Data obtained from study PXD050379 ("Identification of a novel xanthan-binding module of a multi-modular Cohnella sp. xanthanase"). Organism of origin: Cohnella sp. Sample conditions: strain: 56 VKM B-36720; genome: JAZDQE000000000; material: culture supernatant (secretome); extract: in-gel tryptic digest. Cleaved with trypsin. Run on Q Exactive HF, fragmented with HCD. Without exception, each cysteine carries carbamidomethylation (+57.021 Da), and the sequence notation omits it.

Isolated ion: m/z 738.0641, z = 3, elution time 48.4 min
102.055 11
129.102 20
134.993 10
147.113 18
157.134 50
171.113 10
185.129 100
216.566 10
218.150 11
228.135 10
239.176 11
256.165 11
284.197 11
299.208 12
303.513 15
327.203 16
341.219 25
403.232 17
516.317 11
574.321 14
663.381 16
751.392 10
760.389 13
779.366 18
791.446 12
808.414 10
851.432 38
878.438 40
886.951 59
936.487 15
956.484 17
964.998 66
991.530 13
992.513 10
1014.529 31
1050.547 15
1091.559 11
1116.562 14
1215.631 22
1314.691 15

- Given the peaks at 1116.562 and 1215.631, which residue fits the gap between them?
  It works out to 99.069, which fits valine (V) (residue mass 99.068).

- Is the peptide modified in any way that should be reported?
  None.

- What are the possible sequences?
  IAVGVASNWVVNNKADADQIK
Confidence: near certain, 99%

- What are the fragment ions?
  185.129,b2+
964.998,y18++
886.951,y16++
157.134,a2+
878.438,y16-NH3++
851.432,y15++
1014.529,y19++
341.219,b4+
1215.631,y11+
129.102,y1-H2O+
147.113,y1+
956.484,y18-NH3++
327.203,AVGV internal
936.487,y17++
1314.691,y12+
574.321,y5+
1116.562,y10+
760.389,y7+
256.165,VGV internal
284.197,b3+
228.135,AVG internal
Apparently also in the isolation window: LGEHNIDVLEGNEQFINAAK/3 at m/z 737.71, with b2+ 171.113, y2+ 218.150, y4+ 403.232, y5+ 516.317, y6+ 663.381, b7+ 779.366, y7+ 791.446